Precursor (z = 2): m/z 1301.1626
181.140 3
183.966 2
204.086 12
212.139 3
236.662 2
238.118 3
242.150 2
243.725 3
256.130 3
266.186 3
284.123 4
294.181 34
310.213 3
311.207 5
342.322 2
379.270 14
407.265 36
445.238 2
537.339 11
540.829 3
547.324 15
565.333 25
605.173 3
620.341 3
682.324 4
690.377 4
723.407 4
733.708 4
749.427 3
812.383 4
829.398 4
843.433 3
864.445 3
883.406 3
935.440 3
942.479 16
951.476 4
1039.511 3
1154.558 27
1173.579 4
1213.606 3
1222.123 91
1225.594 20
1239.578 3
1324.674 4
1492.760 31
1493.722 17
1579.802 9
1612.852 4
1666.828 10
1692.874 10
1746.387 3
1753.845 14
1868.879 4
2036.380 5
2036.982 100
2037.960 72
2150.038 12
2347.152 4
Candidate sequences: {"SAPPVLPADSSSPAVAPDLFWGTYR": "99%"}
Modified residues: none
Chemical formula: C120H177N29O36
Intensity explained: 70%
Bond coverage: 15 of 24
Source protein: Mannosyl-oligosaccharide glucosidase (MOGS, Q13724)
Taxon: Homo sapiens
Precursor neutral mass: 2600.311 Da
Peak labels:
mz,ion
682.324,y_5
829.398,y_6 +F
942.479,y_7 +L
1154.558,y_9 +PD
1225.594,y_10 +A
1324.674,y_11 +V
1492.760,y_13 +PA
1579.802,y_14 +S
1666.828,y_15 +S
1753.845,y_16 +S
1868.879,y_17 +D
2036.982,y_19 +PA
2150.038,y_20 +L
1173.579,y_22^2 +PV
1222.123,y_23^2 +P
256.130,b_3 +SAP
565.333,b_6 +PVL
812.383,y_6-NH3
1039.511,y_8-H2O
1213.606,y_23-NH3^2
238.118,b_3-H2O
547.324,b_6-H2O
537.339,a_6
242.150,int AVA
284.123,int PAD
294.181,int PPV
310.213,int PVL
407.265,int PPVL

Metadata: Source organism: Homo sapiens. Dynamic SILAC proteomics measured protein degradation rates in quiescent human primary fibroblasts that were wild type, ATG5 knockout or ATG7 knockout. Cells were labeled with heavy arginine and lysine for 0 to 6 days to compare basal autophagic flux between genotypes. Recorded for this sample: strain: HCA2-hTert; material: primary fibroblasts; genotype: ATG7 knockout; treatment: heavy SILAC labeling (13C6 Arg, 13C6 Lys); time: 2 days of labeling; medium: SILAC MEM with 15% dialyzed FBS; setting: confluent quiescent culture. These are HCD spectra.